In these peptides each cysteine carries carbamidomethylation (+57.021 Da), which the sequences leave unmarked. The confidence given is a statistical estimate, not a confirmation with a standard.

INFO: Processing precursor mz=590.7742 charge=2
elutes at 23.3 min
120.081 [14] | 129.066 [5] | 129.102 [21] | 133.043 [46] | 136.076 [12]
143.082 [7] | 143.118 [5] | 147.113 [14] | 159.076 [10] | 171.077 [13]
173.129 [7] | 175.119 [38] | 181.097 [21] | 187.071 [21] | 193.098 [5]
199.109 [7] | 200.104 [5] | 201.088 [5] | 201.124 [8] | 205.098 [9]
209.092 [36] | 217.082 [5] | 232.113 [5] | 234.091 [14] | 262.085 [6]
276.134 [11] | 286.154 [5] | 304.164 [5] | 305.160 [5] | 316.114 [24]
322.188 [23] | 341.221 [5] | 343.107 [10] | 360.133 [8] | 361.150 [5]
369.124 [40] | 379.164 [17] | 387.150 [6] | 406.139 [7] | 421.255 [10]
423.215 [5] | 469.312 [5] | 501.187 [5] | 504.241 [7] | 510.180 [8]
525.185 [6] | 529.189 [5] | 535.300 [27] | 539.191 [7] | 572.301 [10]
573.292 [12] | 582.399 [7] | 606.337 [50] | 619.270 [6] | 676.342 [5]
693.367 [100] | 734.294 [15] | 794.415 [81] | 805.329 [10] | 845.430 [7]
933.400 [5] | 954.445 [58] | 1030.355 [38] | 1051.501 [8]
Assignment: EPCTSANVFR
Certainty: confident
Modified residues: only the fixed ones; Calculated mass: 1179.5343 Da; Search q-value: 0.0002; Taxon: Homo sapiens; Precursor neutral mass: 1179.534 Da
Ions assigned: 693.367 y6 | 794.415 y7 | 954.445 y8 | 606.337 y5 | 133.043 immonium C(cam) | 369.124 b3-H2O | 175.119 y1 | 209.092 b2-H2O | 535.300 y4 | 322.188 y2 | 120.081 immonium F | 234.091 int(CT-CO) | 159.076 int(SA) | 421.255 y3 | 1051.501 y9 | 199.109 a2 | 262.085 int(CT) | 305.160 y2-NH3 | 676.342 y6-NH3

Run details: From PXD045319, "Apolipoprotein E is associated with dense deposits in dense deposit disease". Sample species: Homo sapiens. Conditions of this sample: material: laser-microdissected glomeruli (FFPE kidney biopsy). Digestion was done with trypsin.